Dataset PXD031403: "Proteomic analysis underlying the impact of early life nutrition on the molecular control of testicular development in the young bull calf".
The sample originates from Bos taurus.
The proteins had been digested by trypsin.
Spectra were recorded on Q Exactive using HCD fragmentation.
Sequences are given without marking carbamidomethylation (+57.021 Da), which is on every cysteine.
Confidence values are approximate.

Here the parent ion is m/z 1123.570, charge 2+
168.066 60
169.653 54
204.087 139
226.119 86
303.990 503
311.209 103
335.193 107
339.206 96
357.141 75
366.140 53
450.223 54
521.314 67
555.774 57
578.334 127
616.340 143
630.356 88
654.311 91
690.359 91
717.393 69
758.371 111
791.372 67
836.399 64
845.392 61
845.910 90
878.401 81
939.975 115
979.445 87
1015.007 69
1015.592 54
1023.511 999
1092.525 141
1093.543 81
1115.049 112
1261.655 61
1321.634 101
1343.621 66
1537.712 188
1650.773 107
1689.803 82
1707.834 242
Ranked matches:
1. SLPAGLGLSETQITSHGFDSTK - 99%
Residues the ladder does not order: S1-L2, P3-L6, S9-E10, T11-Q12, G17-F18, S20-K22
Fragment ions:
ion	m/z
internal-PAG	226.119
y3	335.193
internal-LPAG	339.206
y4	450.223
b6-H2O	521.314
b7-H2O	578.334
y6	654.311
y7	791.372
y16-H2O++	845.392
y16-NH3++	845.910
y8	878.401
y9	979.445
y20-NH3++	1015.007
y20++	1023.511
y10	1092.525
precursor-NH3++	1115.049
y12	1321.634
y14	1537.712
y15	1650.773
y16-H2O	1689.803
y16	1707.834